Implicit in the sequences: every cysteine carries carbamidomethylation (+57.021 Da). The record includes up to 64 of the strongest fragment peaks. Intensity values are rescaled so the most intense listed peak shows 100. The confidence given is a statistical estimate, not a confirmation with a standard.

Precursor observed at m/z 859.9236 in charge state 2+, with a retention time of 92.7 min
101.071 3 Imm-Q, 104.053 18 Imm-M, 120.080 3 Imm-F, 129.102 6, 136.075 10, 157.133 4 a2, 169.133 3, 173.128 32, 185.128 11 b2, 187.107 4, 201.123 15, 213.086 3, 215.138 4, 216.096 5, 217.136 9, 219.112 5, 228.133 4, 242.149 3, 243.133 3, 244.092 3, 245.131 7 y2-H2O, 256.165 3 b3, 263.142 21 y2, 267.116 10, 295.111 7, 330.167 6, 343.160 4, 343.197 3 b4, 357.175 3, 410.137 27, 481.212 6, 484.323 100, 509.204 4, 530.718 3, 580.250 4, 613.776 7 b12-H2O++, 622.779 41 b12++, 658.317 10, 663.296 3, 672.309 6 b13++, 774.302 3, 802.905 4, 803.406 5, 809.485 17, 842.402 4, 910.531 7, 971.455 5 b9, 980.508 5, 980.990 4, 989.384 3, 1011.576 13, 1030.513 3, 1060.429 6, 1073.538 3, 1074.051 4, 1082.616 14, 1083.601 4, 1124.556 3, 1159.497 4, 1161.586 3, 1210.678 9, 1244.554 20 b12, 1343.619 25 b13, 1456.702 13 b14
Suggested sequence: LAASQSFHEGTDVIML
Confidence: 99%
Modified residues: none
Chemical formula: C75H119N19O25S
Theoretical neutral mass: 1717.8345 Da
Share of listed intensity explained: 32%
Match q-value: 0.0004
Protein's organism: Homo sapiens

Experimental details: This one is from Homo sapiens. Recorded for this sample: material: prefrontal cortex, sarkosyl-insoluble filament extract; clinical group: FTLD-TDP type C; extract: sarkosyl-insoluble, chymotrypsin digest; fraction: 5. Peptides were generated by digestion with chymotrypsin. Fragment spectra were generated by HCD and measured on Q Exactive Plus.